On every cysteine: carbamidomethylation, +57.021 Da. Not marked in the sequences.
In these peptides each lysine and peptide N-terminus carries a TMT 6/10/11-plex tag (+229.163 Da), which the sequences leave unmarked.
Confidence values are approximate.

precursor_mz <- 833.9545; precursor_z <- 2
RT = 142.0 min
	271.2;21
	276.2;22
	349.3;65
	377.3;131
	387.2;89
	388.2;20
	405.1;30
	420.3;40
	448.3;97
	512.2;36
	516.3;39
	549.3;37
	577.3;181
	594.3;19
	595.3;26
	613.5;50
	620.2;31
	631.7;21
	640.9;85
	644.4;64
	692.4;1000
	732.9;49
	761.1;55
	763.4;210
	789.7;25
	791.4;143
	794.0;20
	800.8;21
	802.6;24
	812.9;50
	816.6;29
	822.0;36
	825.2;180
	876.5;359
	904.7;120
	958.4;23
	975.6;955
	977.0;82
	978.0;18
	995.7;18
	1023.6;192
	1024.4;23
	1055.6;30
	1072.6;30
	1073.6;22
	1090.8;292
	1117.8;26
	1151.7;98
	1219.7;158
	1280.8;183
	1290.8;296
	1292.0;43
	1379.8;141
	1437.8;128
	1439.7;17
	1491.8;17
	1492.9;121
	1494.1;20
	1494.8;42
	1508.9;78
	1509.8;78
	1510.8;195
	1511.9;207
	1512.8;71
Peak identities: 387.2 [y3]; 516.3 [y4]; 644.4 [y5]; 791.4 [y6]; 904.7 [y7]; 975.6 [y8]; 1090.8 [y9]; 1219.7 [y10]; 1290.8 [y11]; 377.3 [b1]; 448.3 [b2]; 577.3 [b3]; 692.4 [b4]; 763.4 [b5]; 876.5 [b6]; 1023.6 [b7]; 1151.7 [b8]; 1280.8 [b9]; 1379.8 [b10]; 1492.9 [b11]; 271.2 [y2-NH3]; 1072.6 [y9-H2O]; 349.3 [a1]; 420.3 [a2]; 549.3 [a3]; 825.2 [p-H2O^2+]; 388.2 [y3 iso1]; 1024.4 [b7 iso1]; 1292.0 [y11 iso1]; 1494.1 [b11 iso1]
What it could be:
1) FAEDALFQEVLR	0.99
Mods: only the fixed ones
Share of listed intensity explained: 76%
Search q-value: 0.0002
Protein match: Aminopeptidase (PAPYR_6119, A0ABQ8UIX4)
Location: 644-655
Neutral mass: 1665.894 Da

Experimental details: The sample under study is from Paratrimastix pyriformis. Sample details: material: cells; tmt channels: differential centrifugation subcellular fractions (LOPIT). The digestion used trypsin. The measurements used Orbitrap Fusion as the mass spectrometer and CID for fragmentation. Fragments were measured at unit resolution, so match them within 0.5 m/z.